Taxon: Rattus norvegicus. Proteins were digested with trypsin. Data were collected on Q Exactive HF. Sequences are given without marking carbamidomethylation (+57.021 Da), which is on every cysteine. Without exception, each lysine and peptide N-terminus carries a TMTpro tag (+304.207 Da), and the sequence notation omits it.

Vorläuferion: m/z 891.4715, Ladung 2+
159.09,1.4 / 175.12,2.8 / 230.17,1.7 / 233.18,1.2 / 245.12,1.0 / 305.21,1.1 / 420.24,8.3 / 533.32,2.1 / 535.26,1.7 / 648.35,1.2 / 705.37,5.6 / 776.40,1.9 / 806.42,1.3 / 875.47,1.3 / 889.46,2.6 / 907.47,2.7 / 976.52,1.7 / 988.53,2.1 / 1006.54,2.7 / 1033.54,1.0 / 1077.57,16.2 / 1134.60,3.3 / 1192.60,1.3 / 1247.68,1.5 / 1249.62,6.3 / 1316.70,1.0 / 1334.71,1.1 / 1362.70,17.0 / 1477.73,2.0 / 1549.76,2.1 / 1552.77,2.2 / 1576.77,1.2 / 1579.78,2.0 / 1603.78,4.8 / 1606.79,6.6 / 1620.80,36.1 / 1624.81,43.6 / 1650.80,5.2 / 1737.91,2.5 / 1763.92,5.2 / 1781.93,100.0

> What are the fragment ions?
1781.93 -> precursor; 1362.70 -> y12; 1077.57 -> y9; 420.24 -> b1; 1249.62 -> y11; 705.37 -> b4; 1134.60 -> b8; 175.12 -> y1; 1006.54 -> b7; 907.47 -> b6; 889.46 -> b6-H2O; 988.53 -> b7-H2O; 533.32 -> b2; 776.40 -> y6; 976.52 -> y8; 535.26 -> y4; 1247.68 -> b9; 159.09 -> immonium W; 1192.60 -> y10; 875.47 -> y7; 806.42 -> b5; 648.35 -> y5; 305.21 -> intact tag; 1334.71 -> b10; 1316.70 -> b10-H2O; 245.12 -> y2-NH3

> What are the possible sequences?
DIGDTTVQLSWSR (prob. 0.99)